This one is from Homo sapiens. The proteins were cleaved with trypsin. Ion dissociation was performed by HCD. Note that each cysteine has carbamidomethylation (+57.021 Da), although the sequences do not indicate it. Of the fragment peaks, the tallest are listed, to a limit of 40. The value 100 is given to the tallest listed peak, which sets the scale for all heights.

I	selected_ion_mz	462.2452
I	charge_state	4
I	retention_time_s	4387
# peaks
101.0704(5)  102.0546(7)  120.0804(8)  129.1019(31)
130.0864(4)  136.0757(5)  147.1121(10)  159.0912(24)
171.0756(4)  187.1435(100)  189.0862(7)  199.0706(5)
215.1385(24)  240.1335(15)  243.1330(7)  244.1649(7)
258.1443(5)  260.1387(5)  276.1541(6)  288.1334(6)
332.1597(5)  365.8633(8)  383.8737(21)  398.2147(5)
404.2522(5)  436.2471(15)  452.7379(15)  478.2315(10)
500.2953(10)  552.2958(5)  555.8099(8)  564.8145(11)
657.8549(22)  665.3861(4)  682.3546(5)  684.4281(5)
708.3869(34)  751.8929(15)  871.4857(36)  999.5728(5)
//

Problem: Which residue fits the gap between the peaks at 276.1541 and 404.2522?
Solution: Here the gap is 128.0981, a match for lysine (K) with its residue mass of 128.0950.

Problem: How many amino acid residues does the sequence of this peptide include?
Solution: The peptide has 15 residues.

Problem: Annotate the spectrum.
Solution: 187.1435 is a2+, 871.4857 is y7+, 129.1019 is y1-H2O+, 159.0912 is immonium W, 215.1385 is b2+, 657.8549 is y10++, 751.8929 is y12++, 436.2471 is y7++, 564.8145 is y9++, 500.2953 is y8++, 147.1121 is y1+, 555.8099 is y9-H2O++, 243.1330 is int(LE), 102.0546 is immonium E, 189.0862 is int(ST), 276.1541 is y2+, 288.1334 is int(TW), 999.5728 is y8+, 260.1387 is int(TW-CO), 404.2522 is y3+, 258.1443 is y2-H2O+, 101.0704 is immonium Q, 171.0756 is int(ST-H2O), 130.0864 is y1-NH3+

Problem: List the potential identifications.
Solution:
#1 TLESTWEKPQELKEK - firm

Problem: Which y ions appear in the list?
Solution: y1, y2, y3, y7, y8, y9, y10 and y12.